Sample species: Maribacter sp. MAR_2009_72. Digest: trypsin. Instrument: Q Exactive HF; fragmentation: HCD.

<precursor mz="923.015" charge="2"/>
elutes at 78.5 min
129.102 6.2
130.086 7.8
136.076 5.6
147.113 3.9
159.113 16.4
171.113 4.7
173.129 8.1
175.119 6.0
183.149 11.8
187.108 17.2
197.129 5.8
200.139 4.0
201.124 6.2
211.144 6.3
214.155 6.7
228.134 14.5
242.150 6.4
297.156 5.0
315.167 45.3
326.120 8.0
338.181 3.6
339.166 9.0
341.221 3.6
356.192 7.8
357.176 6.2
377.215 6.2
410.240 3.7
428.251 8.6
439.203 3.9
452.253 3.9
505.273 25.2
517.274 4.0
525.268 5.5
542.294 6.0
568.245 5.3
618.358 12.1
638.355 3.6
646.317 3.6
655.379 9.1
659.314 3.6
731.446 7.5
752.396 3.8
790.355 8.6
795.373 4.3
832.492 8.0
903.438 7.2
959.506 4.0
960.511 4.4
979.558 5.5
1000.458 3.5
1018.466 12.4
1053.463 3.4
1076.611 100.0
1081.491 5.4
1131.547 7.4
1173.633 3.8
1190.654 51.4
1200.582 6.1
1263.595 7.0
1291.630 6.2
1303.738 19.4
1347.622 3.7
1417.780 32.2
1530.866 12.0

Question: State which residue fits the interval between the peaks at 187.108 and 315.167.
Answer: Spacing 128.059 -> glutamine (Q), residue mass 128.059.

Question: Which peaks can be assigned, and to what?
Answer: 175.119 = y1 +R, 377.215 = y3 +TT, 505.273 = y5 +GA, 618.358 = y6 +I, 731.446 = y7 +L, 832.492 = y8 +T, 979.558 = y9 +F, 1076.611 = y10 +P, 1190.654 = y11 +N, 1303.738 = y12 +L, 1417.780 = y13 +N, 1530.866 = y14 +I, 187.108 = b2 +SV, 315.167 = b3 +Q, 428.251 = b4 +I, 542.294 = b5 +N, 655.379 = b6 +L, 1173.633 = y11-NH3, 297.156 = b3-H2O, 410.240 = b4-H2O, 525.268 = b5-NH3, 638.355 = b6-NH3, 752.396 = b7-NH3, 159.113 = a2, 171.113 = int. IG, 200.139 = int. VQ-CO, 214.155 = int. QI-CO, 228.134 = int. VQ, 242.150 = int. QI, 341.221 = int. VQI, 356.192 = int. QIN

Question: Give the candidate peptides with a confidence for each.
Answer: SVQINLNPFTLIGATTR, firm